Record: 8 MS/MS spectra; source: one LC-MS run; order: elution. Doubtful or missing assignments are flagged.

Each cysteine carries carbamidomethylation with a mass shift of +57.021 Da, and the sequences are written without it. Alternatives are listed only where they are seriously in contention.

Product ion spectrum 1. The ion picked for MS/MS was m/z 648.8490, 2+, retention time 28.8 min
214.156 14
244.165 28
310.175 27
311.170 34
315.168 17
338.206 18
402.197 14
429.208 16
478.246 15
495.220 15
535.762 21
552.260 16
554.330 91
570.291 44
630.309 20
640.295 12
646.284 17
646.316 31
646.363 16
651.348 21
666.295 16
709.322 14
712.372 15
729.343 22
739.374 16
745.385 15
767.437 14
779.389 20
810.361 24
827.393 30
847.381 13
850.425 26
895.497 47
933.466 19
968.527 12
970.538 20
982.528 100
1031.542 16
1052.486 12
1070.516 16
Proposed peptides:
- SNISGANVPNVPK (90%)
Fragment assignments: [(982.528, "y10"), (554.330, "y5"), (895.497, "y9"), (311.170, "internal NVP"), (244.165, "y2"), (315.168, "b3"), (767.437, "y7"), (402.197, "b4")]
Further peaks fit a co-eluting peptide: DLDKDAAPYYK/2 at m/z 649.82, with y2 310.175, y4 570.291, b7 729.343, y7 827.393, y9 1070.516

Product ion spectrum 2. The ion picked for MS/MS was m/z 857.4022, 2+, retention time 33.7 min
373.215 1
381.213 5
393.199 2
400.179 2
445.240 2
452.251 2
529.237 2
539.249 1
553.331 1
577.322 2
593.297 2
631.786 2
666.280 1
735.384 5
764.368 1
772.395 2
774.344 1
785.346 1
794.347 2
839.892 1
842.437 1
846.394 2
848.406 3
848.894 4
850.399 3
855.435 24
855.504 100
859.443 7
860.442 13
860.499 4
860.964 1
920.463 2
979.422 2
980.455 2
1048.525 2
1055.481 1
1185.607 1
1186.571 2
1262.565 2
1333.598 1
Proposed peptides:
- EGNVEHQANPWASFK (99%)
Fragment assignments: [(381.213, "y3"), (735.384, "y6"), (848.894, "parent-17(2+)"), (848.406, "parent-18(2+)"), (979.422, "b9"), (1048.525, "y9"), (794.347, "b7"), (920.463, "y8"), (400.179, "b4"), (593.297, "y10(2+)"), (631.786, "b11(2+)"), (1262.565, "b11"), (452.251, "y4"), (1333.598, "b12"), (764.368, "y13(2+)"), (666.280, "b6")]

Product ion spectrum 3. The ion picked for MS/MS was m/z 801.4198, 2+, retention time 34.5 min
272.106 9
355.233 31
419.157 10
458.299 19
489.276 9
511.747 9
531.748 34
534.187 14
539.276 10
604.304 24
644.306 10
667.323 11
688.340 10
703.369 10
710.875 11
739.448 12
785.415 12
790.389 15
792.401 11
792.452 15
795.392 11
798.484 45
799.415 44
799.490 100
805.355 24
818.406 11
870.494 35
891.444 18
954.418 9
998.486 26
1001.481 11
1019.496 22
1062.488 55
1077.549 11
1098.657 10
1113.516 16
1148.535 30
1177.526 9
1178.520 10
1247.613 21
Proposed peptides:
- ILQVEQTADENTIK (90%)
Fragment assignments: [(355.233, "b3"), (1148.535, "y10"), (1019.496, "y9"), (1247.613, "y11"), (891.444, "y8"), (790.389, "y7"), (1001.481, "y9-18"), (688.340, "y12(2+)")]

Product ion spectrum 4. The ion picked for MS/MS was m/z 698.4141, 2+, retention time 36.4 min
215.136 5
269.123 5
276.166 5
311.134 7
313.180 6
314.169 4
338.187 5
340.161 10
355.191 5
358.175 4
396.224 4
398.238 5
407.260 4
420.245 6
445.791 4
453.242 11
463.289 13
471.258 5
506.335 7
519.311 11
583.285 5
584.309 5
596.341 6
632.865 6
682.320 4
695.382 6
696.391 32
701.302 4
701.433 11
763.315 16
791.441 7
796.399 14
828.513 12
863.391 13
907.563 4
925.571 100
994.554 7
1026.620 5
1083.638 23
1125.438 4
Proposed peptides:
- IAQGTPPLVVSSVK (90%)
Fragment assignments: [(925.571, "y9"), (1083.638, "y11"), (463.289, "y9(2+)"), (828.513, "y8"), (519.311, "y5"), (453.242, "b5-18"), (506.335, "internal PPLVV"), (632.865, "y13-18(2+)"), (420.245, "y4"), (1026.620, "y10"), (471.258, "b5"), (358.175, "internal AQGT"), (907.563, "y9-18")]

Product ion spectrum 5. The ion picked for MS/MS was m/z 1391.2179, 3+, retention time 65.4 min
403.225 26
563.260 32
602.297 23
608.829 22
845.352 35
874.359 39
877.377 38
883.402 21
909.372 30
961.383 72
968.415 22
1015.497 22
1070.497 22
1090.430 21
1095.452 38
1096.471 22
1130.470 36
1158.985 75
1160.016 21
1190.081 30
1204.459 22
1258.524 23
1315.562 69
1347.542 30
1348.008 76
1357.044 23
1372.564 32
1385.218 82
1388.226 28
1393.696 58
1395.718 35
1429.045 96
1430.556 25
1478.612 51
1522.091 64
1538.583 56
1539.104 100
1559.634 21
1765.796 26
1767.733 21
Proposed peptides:
- MLEDIEDDPAWYSAETEDEDAGETSNYSMGQECLDR (90%)
Fragment assignments: [(1429.045, "y25(2+)"), (1385.218, "parent-18(3+)"), (961.383, "b8"), (1315.562, "b11"), (1522.091, "y26(2+)"), (1478.612, "b12"), (1095.452, "y9"), (877.377, "y7"), (845.352, "y14(2+)"), (1372.564, "y11"), (563.260, "y4"), (909.372, "y16(2+)"), (1347.542, "y24(2+)"), (403.225, "y3"), (602.297, "b5"), (1258.524, "y10")]

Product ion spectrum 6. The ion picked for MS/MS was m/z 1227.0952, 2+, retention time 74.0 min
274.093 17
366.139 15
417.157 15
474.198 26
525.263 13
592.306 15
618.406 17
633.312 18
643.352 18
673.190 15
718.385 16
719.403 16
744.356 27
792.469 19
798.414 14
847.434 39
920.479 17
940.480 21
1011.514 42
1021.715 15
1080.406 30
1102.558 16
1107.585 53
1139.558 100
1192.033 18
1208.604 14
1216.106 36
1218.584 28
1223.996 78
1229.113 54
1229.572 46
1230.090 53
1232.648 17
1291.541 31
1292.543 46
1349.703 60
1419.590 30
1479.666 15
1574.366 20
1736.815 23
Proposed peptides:
- NINSSVEDSELSALFEPFGEIR (60%)
- another sequence or form (40%)
Fragment assignments: [(1107.585, "y9"), (847.434, "y7"), (1218.584, "parent-17(2+)"), (744.356, "b7"), (718.385, "y6")]

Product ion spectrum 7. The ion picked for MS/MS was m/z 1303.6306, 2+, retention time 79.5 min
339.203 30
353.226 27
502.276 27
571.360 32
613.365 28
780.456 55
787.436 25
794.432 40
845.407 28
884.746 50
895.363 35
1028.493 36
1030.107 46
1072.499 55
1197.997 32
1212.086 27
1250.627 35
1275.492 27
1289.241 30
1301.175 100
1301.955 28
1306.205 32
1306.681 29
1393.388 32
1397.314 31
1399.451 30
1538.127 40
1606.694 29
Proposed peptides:
- FWDMDTVQLLTAIDGDGGLQASPR (60%)
- another sequence or form (40%)
Fragment assignments: [(1072.499, "y11"), (895.363, "b7")]

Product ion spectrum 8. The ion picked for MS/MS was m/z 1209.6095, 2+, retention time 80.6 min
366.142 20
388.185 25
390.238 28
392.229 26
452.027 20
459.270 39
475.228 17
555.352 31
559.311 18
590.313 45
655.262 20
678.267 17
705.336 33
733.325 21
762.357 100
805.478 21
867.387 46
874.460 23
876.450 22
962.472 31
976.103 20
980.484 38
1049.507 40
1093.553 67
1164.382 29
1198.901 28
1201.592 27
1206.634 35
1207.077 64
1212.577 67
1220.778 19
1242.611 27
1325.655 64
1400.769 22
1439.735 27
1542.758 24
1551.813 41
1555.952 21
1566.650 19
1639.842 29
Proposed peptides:
- YAM(+15.99)DLSGLLLLYSSLGDAEGVSK (90%)
Fragment assignments: [(762.357, "y8"), (1093.553, "b10"), (1212.577, "y12"), (1325.655, "y13"), (867.387, "b8"), (590.313, "y6"), (1551.813, "y15"), (1049.507, "y11"), (980.484, "b9"), (1206.634, "b11"), (705.336, "y7"), (962.472, "y10"), (390.238, "y4")]

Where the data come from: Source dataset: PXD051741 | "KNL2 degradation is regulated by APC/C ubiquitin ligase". Sample organism: Arabidopsis thaliana. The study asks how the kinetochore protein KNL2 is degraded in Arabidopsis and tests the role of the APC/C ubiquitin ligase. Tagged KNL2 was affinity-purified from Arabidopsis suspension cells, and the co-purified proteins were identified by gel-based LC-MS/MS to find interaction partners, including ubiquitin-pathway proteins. Sample details: extract: IgG bead affinity purification, in-gel tryptic digest. The digest was prepared with trypsin. Instrument | maXis.